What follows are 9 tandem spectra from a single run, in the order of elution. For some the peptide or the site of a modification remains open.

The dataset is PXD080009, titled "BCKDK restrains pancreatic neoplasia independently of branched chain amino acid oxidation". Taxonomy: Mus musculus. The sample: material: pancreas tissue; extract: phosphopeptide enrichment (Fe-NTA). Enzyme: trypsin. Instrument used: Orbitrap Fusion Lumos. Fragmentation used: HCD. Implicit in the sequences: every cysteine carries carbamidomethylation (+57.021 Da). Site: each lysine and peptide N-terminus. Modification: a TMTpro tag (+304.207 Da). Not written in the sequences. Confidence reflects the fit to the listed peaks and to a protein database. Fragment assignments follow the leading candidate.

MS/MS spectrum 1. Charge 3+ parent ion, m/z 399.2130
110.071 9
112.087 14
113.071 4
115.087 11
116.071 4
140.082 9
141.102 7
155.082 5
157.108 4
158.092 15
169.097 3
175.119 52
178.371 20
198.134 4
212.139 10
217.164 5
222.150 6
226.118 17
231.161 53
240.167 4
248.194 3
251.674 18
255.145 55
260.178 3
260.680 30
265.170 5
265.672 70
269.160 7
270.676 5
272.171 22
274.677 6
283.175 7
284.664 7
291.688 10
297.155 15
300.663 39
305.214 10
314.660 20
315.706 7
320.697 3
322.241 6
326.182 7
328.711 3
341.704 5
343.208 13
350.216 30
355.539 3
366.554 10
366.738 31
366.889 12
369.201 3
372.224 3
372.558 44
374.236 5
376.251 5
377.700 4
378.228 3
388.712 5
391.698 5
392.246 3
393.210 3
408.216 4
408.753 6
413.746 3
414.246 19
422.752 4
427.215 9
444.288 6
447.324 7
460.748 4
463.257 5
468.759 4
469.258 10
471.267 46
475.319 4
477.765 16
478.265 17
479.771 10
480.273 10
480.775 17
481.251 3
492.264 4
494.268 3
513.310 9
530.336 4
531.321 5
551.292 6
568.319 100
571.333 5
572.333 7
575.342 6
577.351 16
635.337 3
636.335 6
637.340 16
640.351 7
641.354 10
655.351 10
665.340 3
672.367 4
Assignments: 175.119 = y1 +R | 272.171 = y2 +P | 343.208 = y3 +A | 414.246 = y4 +A | 471.267 = y5 +G | 568.319 = y6 +P | 284.664 = y6++ | 231.161 = b1++ +R | 314.660 = b2++ +S[Phospho] | 391.698 = b4++ +PG | 427.215 = b5++ +A | 157.108 = y1-H2O | 158.092 = y1-NH3 | 255.145 = y2-NH3 | 326.182 = y3-NH3 | 551.292 = y6-NH3 | 637.340 = y7-H3PO4 | 530.336 = b2-H3PO4 | 265.672 = b2-H3PO4++ | 378.228 = b5-H3PO4++ | 413.746 = b6-H3PO4++ | 366.554 = precursor-H3PO4+++ | 393.210 = precursor-H2O+++ | 141.102 = internal AP-CO | 155.082 = internal PG | 169.097 = internal AP | 226.118 = internal PGA | 297.155 = internal PGAA | 112.087 = R-NH3 immonium | 305.214 = intact tag | 366.889 = precursor-H3PO4+++ 13C
Shortlist:
1) RS[Phospho]PGAAPR [confident]
Intensity explained: 51% | Bond coverage: 7 of 7 | Measured neutral mass: 1194.617 Da | Residues the ladder does not order: none

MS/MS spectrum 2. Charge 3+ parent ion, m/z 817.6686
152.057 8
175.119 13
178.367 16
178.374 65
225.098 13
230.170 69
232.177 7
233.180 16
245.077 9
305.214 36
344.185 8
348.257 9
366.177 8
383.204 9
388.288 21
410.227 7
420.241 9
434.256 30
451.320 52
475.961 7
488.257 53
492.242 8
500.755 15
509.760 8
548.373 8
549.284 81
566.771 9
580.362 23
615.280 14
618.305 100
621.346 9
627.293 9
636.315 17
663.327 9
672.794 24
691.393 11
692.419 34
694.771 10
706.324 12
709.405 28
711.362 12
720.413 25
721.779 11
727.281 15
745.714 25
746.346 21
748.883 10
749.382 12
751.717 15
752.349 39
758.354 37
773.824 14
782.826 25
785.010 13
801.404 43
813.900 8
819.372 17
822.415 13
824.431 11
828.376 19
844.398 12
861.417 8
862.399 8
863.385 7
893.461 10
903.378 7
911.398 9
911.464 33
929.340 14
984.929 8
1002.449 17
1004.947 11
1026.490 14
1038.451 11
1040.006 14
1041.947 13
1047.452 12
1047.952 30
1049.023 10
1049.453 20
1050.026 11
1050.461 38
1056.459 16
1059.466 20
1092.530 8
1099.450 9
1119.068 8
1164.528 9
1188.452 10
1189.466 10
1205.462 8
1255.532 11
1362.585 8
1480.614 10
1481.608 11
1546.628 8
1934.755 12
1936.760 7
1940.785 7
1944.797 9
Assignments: 451.320 = y1 +K | 580.362 = y2 +E | 709.405 = y3 +E | 824.431 = y4 +D | 911.464 = y5 +S | 1026.490 = y6 +D | 434.256 = b1 +E | 549.284 = b2 +D | 691.393 = y3-H2O | 893.461 = y5-H2O | 1255.532 = y8-H3PO4 | 706.324 = y9-H3PO4++ | 819.372 = y11-H3PO4++ | 618.305 = b3-H3PO4 | 844.398 = b5-H3PO4 | 500.755 = b6-H3PO4++ | 721.779 = b9-H3PO4++ | 785.010 = precursor-H3PO4+++ | 383.204 = internal PER | 305.214 = intact tag
Shortlist:
1) EDS[Phospho]PERCS[Phospho]DSDEEK [confident]
Intensity explained: 30% | Bond coverage: 8 of 13 | Measured neutral mass: 2449.984 Da | Residues the ladder does not order: S3-S8

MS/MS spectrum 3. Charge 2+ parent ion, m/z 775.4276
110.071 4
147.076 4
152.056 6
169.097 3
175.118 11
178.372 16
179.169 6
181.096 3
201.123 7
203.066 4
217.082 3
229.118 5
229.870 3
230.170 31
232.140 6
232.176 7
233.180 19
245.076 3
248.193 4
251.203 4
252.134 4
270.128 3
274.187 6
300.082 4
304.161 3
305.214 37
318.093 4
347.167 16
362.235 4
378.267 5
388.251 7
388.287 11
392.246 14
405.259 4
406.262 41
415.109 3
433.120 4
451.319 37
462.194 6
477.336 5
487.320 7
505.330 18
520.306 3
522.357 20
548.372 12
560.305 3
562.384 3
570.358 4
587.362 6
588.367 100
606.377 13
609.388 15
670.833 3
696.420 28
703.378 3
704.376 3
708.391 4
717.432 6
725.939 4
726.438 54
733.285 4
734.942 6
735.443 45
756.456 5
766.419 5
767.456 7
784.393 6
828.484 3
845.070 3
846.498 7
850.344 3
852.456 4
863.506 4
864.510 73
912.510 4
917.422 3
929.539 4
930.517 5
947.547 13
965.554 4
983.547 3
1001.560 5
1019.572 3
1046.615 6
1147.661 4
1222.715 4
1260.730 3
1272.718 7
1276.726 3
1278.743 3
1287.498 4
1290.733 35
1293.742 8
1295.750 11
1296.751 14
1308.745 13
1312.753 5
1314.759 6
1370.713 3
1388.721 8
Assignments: 451.319 = y1 +K | 522.357 = y2 +A | 609.388 = y3 +S | 696.420 = y4 +S | 767.456 = y5 +A | 864.510 = y6 +P | 406.262 = b1 +T | 505.330 = b2 +V | 846.498 = y6-H2O | 947.547 = y7-H3PO4 | 1046.615 = y8-H3PO4 | 487.320 = b2-H2O | 588.367 = b3-H3PO4 | 756.456 = b5-H3PO4 | 930.517 = b7-H3PO4 | 1001.560 = b8-H3PO4 | 378.267 = a1 | 477.336 = a2 | 726.438 = precursor-H3PO4++ | 766.419 = precursor-H2O++ | 169.097 = internal PA | 305.214 = intact tag
Shortlist:
1) TVT[Phospho]PASSAK [confident]
Intensity explained: 49% | Bond coverage: 8 of 8 | Measured neutral mass: 1548.841 Da | Residues the ladder does not order: none

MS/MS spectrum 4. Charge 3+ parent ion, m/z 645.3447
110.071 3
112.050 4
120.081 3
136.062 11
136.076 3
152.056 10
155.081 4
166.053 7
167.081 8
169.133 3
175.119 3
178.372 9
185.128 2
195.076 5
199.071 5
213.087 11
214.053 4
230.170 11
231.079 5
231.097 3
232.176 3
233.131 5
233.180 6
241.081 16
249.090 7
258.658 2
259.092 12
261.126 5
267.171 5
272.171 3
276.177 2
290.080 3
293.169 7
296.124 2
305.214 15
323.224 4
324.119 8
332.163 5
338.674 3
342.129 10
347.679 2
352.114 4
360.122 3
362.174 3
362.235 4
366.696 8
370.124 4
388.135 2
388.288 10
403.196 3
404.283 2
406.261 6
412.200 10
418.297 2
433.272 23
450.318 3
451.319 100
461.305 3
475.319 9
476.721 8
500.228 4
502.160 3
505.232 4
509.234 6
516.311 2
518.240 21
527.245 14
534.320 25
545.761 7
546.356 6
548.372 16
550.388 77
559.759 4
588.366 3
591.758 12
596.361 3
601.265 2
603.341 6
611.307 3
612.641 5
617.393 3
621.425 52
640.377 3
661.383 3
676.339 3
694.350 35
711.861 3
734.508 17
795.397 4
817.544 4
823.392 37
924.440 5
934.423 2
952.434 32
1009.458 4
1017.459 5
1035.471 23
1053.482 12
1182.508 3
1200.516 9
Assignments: 451.319 = y1 +K | 550.388 = y2 +V | 621.425 = y3 +A | 734.508 = y4 +L | 433.272 = b1 +Q | 534.320 = b2 +T | 694.350 = b3 +C | 823.392 = b4 +E | 952.434 = b5 +E | 1053.482 = b6 +T | 1200.516 = b7 +M[Oxidation] | 817.544 = y5-CH4SO | 516.311 = b2-H2O | 676.339 = b3-H2O | 934.423 = b5-H2O | 1035.471 = b6-H2O | 1182.508 = b7-H2O | 795.397 = a4 | 924.440 = a5 | 185.128 = internal LA | 213.087 = internal ET-H2O | 231.079 = internal TM[Oxidation]-H2O | 231.097 = internal ET | 233.131 = internal M[Oxidation]L-CO | 241.081 = internal EE-H2O | 249.090 = internal TM[Oxidation] | 259.092 = internal EE | 261.126 = internal M[Oxidation]L | 290.080 = internal CE | 332.163 = internal M[Oxidation]LA | 362.174 = internal TM[Oxidation]L | 305.214 = intact tag
Shortlist:
1) QTCEETM[Oxidation]LAVK [confident]
Intensity explained: 60% | Bond coverage: 10 of 10 | Measured neutral mass: 1933.012 Da | Residues the ladder does not order: none

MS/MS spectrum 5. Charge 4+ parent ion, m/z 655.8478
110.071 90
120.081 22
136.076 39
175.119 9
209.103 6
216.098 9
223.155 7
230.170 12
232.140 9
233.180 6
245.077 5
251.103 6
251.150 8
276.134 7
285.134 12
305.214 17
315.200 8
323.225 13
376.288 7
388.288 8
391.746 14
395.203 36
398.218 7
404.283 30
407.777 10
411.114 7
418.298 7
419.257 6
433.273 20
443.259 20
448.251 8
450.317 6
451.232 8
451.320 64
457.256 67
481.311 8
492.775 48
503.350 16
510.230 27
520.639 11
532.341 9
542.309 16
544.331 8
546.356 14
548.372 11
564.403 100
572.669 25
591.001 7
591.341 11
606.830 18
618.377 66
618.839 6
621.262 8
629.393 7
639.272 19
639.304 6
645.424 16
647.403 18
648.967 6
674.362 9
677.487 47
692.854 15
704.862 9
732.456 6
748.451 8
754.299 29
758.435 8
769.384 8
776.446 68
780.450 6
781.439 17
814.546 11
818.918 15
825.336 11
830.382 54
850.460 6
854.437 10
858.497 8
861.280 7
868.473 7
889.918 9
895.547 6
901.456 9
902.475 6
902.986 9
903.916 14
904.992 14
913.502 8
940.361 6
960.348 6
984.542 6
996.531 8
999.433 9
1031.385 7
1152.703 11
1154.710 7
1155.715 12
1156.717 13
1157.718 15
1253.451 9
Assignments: 451.320 = y1 +K | 564.403 = y2 +L | 677.487 = y3 +I | 814.546 = y4 +H | 407.777 = y4++ | 481.311 = y5++ +F | 618.839 = y7++ +CD | 704.862 = y9++ +GD | 769.384 = y10++ +E | 818.918 = y11++ +V | 854.437 = y12++ +A | 433.273 = b1 +Q | 546.356 = b2 +L | 647.403 = b3 +T | 776.446 = b4 +E | 913.502 = b5 +H | 457.256 = b5++ | 984.542 = b6 +A | 492.775 = b6++ | 542.309 = b7++ +V | 606.830 = b8++ +E | 692.854 = b10++ +GD | 830.382 = b12++ +CD | 903.916 = b13++ +F | 629.393 = b3-H2O | 758.435 = b4-H2O | 448.251 = b5-H2O++ | 748.451 = a4 | 209.103 = internal HA | 223.155 = internal HI-CO | 251.150 = internal HI | 285.134 = internal FH | 398.218 = internal FHI | 110.071 = H immonium | 120.081 = F immonium | 305.214 = intact tag
Shortlist:
1) QLTEHAVEGDCDFHILK [confident]
Intensity explained: 52% | Bond coverage: 14 of 16 | Measured neutral mass: 2619.362 Da | Residues the ladder does not order: G9-D10, C11-D12

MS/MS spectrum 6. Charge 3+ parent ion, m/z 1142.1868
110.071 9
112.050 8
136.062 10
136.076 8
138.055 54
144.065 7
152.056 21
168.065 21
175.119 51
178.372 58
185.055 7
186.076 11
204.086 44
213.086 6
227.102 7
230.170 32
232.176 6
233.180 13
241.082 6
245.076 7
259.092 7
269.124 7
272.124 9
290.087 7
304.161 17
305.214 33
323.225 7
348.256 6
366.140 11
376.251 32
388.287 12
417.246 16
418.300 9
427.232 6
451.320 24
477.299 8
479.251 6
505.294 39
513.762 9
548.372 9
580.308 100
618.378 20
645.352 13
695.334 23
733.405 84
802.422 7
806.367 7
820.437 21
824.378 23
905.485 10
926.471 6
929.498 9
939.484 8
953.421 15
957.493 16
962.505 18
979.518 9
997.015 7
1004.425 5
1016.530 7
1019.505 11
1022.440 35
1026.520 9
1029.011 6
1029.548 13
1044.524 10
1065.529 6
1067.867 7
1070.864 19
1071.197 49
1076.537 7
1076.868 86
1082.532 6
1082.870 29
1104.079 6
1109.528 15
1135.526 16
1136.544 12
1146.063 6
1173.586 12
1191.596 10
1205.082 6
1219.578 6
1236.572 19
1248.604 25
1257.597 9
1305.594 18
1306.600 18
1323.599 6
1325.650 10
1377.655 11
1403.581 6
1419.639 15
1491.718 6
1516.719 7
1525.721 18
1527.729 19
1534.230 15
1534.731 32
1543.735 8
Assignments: 175.119 = y1 +R | 304.161 = y2 +E | 417.246 = y3 +I | 580.308 = y4 +Y | 695.334 = y5 +D | 824.378 = y6 +E | 953.421 = y7 +E | 376.251 = b1 +A | 505.294 = b2 +E | 618.378 = b3 +I | 733.405 = b4 +D | 820.437 = b5 +S | 957.493 = b6 +H | 479.251 = b6++ | 1044.524 = b7 +S | 1191.596 = b8 +F | 1377.655 = b10 +GE | 905.485 = b11++ +K | 962.505 = b12++ +N | 1236.572 = b16++ | 806.367 = y6-H2O | 1022.440 = y8-H3PO4 | 1135.526 = y9-H3PO4 | 1403.581 = y11-H3PO4 | 802.422 = b5-H2O | 939.484 = b6-H2O | 1026.520 = b7-H2O | 513.762 = b7-H2O++ | 1173.586 = b8-H2O | 997.015 = b13-H3PO4++ | 1104.079 = b15-H3PO4++ | 348.256 = a1 | 477.299 = a2 | 929.498 = a6 | 1016.530 = a7 | 1109.528 = precursor-H3PO4+++ | 241.082 = internal EE-H2O | 245.076 = internal ED | 259.092 = internal EE | 110.071 = H immonium | 136.076 = Y immonium | 305.214 = intact tag
Shortlist:
1) AEIDSHSFGEKNS[Phospho]TLS[Phospho]EEDYIER [fairly confident]
2) AEIDSHSFGEKNST[Phospho]LS[Phospho]EEDYIER [doubtful]
The fragments leave the site open.
Intensity explained: 46% | Bond coverage: 18 of 22 | Measured neutral mass: 3423.539 Da | Residues the ladder does not order: G9-E10, S13-S16

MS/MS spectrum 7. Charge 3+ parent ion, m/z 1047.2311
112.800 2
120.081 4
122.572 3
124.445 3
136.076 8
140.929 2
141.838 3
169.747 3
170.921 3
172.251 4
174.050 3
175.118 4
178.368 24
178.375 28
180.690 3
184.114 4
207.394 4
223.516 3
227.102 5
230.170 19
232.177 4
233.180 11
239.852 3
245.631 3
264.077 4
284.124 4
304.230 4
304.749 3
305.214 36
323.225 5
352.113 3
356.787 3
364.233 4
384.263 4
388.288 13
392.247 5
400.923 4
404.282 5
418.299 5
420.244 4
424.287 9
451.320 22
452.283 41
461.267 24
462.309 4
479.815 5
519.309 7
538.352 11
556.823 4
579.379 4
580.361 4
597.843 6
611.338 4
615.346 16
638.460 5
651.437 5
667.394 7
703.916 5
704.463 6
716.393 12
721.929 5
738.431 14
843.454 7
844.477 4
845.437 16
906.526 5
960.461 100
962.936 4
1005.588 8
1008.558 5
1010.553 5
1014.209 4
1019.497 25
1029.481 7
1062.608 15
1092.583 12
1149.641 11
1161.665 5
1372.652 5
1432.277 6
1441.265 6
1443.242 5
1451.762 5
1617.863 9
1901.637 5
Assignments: 451.320 = y1 +K | 538.352 = y2 +S | 667.394 = y3 +E | 738.431 = y4 +A | 1005.588 = y7 +PGL | 1062.608 = y8 +G | 1149.641 = y9 +S | 1617.863 = y13 | 392.247 = b1 +S | 461.267 = b2-H3PO4 | 136.076 = Y immonium | 305.214 = intact tag
Shortlist:
1) SS[Phospho]PYGTLKPEEISGPGLAESK [tentative]
2) SSPY[Phospho]GTLKPEEISGPGLAESK [doubtful]
3) SSPYGT[Phospho]LKPEEISGPGLAESK [doubtful]
The fragments leave the site open.
Measured neutral mass: 3138.671 Da

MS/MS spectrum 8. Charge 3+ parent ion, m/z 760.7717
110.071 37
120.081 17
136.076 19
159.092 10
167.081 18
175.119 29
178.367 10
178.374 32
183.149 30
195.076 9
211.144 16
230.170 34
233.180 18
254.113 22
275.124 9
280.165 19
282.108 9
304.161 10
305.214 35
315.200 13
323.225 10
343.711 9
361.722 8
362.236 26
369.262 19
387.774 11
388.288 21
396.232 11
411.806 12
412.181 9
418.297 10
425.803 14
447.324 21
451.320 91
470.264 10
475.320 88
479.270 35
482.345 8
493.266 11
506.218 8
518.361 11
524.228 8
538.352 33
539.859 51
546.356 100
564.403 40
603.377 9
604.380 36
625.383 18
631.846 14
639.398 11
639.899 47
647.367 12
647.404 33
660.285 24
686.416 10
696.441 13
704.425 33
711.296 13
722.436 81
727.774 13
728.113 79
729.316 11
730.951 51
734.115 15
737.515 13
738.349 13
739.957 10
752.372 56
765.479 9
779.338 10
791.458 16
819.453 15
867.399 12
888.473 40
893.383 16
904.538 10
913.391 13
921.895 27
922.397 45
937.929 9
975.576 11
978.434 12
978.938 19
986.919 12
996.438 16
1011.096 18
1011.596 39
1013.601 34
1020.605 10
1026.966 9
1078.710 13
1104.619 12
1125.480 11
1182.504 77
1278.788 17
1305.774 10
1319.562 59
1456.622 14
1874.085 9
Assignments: 451.320 = y1 +K | 538.352 = y2 +S | 625.383 = y3 +S | 722.436 = y4 +P | 361.722 = y4++ | 737.515 = b1 +K | 369.262 = b1++ | 425.803 = b2++ +L | 482.345 = b3++ +L | 1078.710 = b4 +D | 539.859 = b4++ | 604.380 = b5++ +E | 1278.788 = b6 +A | 639.899 = b6++ | 696.441 = b7++ +L | 704.425 = y4-H2O | 791.458 = y5-H3PO4 | 396.232 = y5-H3PO4++ | 904.538 = y6-H3PO4 | 975.576 = y7-H3PO4 | 1104.619 = y8-H3PO4 | 730.951 = b8-H3PO4++ | 819.453 = b9-H2O++ | 728.113 = precursor-H3PO4+++ | 305.214 = intact tag
Shortlist:
1) KLLDEALS[Phospho]PSSK [confident]
Intensity explained: 32% | Bond coverage: 11 of 11 | Measured neutral mass: 2279.293 Da | Residues the ladder does not order: none

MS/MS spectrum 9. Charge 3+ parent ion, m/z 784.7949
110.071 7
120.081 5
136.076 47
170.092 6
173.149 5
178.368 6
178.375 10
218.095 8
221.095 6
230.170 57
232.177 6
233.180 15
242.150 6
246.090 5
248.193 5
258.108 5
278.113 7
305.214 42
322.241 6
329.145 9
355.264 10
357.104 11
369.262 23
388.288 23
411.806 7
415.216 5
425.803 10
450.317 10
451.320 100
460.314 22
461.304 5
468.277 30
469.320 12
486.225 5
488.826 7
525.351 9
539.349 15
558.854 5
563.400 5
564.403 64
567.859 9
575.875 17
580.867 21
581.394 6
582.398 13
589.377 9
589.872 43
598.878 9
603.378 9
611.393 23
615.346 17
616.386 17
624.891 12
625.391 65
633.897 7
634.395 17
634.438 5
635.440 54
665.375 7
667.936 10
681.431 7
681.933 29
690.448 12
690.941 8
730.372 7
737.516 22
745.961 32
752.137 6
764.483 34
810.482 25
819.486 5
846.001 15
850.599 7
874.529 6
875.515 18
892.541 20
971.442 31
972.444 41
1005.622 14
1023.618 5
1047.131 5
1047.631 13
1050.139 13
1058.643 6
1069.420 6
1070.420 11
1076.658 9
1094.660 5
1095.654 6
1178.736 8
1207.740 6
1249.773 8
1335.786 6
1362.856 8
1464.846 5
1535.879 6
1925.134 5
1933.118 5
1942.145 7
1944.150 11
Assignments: 451.320 = y1 +K | 564.403 = y2 +L | 635.440 = y3 +A | 764.483 = y4 +E | 892.541 = y5 +Q | 1005.622 = y6 +L | 1076.658 = y7 +A | 1335.786 = y10 +GTT | 737.516 = b1 +K | 369.262 = b1++ | 850.599 = b2 +I | 425.803 = b2++ | 874.529 = y5-H2O | 875.515 = y5-NH3 | 1058.643 = y7-H2O | 460.314 = b3-H3PO4++ | 488.826 = b4-H3PO4++ | 539.349 = b5-H3PO4++ | 1178.736 = b6-H3PO4 | 589.872 = b6-H3PO4++ | 1249.773 = b7-H3PO4 | 625.391 = b7-H3PO4++ | 665.375 = b7-H2O++ | 1362.856 = b8-H3PO4 | 681.933 = b8-H3PO4++ | 745.961 = b9-H3PO4++ | 810.482 = b10-H3PO4++ | 846.001 = b11-H3PO4++ | 752.137 = precursor-H3PO4+++ | 242.150 = internal LQ | 258.108 = internal QE | 329.145 = internal QEA | 305.214 = intact tag
Shortlist:
1) KIS[Phospho]GTTALQEALK [confident]
Intensity explained: 50% | Bond coverage: 10 of 12 | Measured neutral mass: 2351.363 Da | Residues the ladder does not order: G4-T6